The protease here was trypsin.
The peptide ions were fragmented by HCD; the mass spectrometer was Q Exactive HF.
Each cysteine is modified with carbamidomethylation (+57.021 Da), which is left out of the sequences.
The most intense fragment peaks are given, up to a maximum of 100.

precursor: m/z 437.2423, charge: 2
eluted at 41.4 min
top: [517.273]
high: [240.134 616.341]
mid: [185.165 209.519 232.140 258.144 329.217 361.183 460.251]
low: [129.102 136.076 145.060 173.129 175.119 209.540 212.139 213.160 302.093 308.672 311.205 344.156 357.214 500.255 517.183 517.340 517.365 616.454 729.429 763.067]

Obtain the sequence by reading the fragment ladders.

The 2+ precursor at m/z 437.2423 corresponds to a neutral mass of 872.470 Da.

y series from the C-terminal end, starting value H2O + H+ (19.018):
y1 175.119: +156.101 = R
y2 232.140: +57.021 = G
y3 361.183: +129.043 = E
y4 460.251: +99.068 = V
y5 517.273: +57.022 = G
y6 616.341: +99.068 = V
y7 729.429: +113.088 = L/I
From the last y ion to the whole peptide (MH+): 144.05 = perhaps G + S (order unknown)

b series, read from the N-terminus, starting from a proton (1.007):
b2 145.060: +144.053 = perhaps G + S (order unknown)
b3 258.144: +113.084 = L/I
b4 357.214: +99.070 = V

Putting the steps together: [144.053]LVGVEGR. This is not a full sequence. Read L as L or I.

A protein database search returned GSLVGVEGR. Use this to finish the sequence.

The gap of 144.053 is GS, calculated 144.053.
The whole peptide comes to 872.472 Da, against 872.470 measured.

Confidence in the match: 99%
Fragment matches: y5 (517.273), y6 (616.341), b3-H2O (240.134), b3 (258.144), LV-CO internal (185.165), y2 (232.140), y3 (361.183), y4 (460.251), a4 (329.217), b4 (357.214), y1 (175.119), LV internal (213.160), y7 (729.429), b2 (145.060), y3-NH3 (344.156), y6^2 (308.672)